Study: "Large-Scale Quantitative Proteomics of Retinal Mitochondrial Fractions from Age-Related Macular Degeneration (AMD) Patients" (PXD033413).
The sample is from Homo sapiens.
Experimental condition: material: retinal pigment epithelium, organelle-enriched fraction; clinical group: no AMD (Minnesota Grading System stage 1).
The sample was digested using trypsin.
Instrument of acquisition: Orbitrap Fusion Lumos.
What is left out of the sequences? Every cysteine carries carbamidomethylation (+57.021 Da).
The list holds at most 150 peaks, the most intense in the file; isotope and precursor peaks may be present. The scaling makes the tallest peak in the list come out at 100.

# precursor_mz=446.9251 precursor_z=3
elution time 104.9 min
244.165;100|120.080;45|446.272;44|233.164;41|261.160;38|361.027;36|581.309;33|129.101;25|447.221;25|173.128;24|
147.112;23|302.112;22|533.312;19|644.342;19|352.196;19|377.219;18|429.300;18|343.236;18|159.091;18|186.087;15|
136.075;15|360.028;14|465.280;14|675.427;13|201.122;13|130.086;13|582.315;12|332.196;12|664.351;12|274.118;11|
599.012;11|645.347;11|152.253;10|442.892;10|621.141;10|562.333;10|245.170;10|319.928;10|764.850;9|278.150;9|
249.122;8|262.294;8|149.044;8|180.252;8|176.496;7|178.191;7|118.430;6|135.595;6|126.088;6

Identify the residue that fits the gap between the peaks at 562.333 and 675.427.
The peaks are 113.094 apart, matching leucine or isoleucine (L/I) with residue mass 113.084.

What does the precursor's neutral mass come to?
The neutral mass is 1337.753 Da, from (m/z − 1.00728) × 3.

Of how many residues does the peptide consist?
Residues: 12.

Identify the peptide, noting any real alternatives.
TLHLPIMGVVMK
Match confidence: 0.99

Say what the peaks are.
y1-H2O = 129.101, y1-NH3 = 130.086, y1 = 147.112, y2 = 278.150, b3 = 352.196, y3 = 377.219, b4 = 465.280, y5 = 533.312, b5 = 562.333, y6 = 664.351, b6 = 675.427

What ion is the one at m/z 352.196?
The ion b3 gives the peak at m/z 352.196; it corresponds to the first 3 residues (TLH), charge 1+.

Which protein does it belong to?
Protein DENND6A (DENND6A, Q8IWF6), residues 222 to 233.

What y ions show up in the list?
y1, y2, y3, y5 and y6.

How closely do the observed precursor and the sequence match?
From the calculated m/z, 446.9261, an error of -2.1 ppm follows.